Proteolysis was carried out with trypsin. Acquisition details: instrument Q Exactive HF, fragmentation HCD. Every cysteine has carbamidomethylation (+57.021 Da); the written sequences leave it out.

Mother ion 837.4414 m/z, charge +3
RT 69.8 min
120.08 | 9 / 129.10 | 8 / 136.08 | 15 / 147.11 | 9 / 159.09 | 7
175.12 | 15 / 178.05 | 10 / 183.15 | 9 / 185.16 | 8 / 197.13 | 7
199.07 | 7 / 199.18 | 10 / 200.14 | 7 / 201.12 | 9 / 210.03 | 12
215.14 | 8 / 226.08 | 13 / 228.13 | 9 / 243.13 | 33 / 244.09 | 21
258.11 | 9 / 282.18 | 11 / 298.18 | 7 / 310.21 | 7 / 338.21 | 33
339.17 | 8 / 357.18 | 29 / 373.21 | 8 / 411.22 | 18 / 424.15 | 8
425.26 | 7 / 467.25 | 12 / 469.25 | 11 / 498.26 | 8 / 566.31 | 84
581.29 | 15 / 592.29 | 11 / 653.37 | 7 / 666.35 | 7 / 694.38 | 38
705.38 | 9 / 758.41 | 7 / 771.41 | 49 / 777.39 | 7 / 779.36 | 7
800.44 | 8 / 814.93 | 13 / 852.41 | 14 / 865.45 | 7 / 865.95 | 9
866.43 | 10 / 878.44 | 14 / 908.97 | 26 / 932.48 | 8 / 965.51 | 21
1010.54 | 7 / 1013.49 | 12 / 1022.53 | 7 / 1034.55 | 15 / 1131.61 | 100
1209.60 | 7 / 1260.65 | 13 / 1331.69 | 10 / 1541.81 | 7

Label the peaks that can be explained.
120.08 (immonium F) | 175.12 (y1) | 197.13 (a2) | 200.14 (internal NL-CO) | 201.12 (internal LS) | 215.14 (internal LE-CO) | 226.08 (internal EN-H2O) | 228.13 (internal NL) | 243.13 (internal LE) | 244.09 (internal EN) | 282.18 (internal PLA) | 298.18 (internal SPL) | 310.21 (a3) | 338.21 (b3) | 339.17 (internal LEN-H2O) | 357.18 (internal LEN) | 411.22 (internal PLAE) | 425.26 (y3) | 467.25 (b4) | 469.25 (y7^2) | 566.31 (y9^2) | 581.29 (b5) | 653.37 (y5) | 666.35 (y11^2) | 694.38 (b6) | 771.41 (y13^2) | 800.44 (y6) | 814.93 (y14^2) | 865.45 (y15^2) | 865.95 (y15^2 iso1) | 908.97 (y16^2) | 965.51 (y17^2) | 1022.53 (y18^2) | 1034.55 (y8) | 1131.61 (y9) | 1260.65 (y10) | 1331.69 (y11) | 1541.81 (y13)

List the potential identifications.
[-17.0265]-QILENLSTSPLAEPPHFVEHIR
Certainty: 99%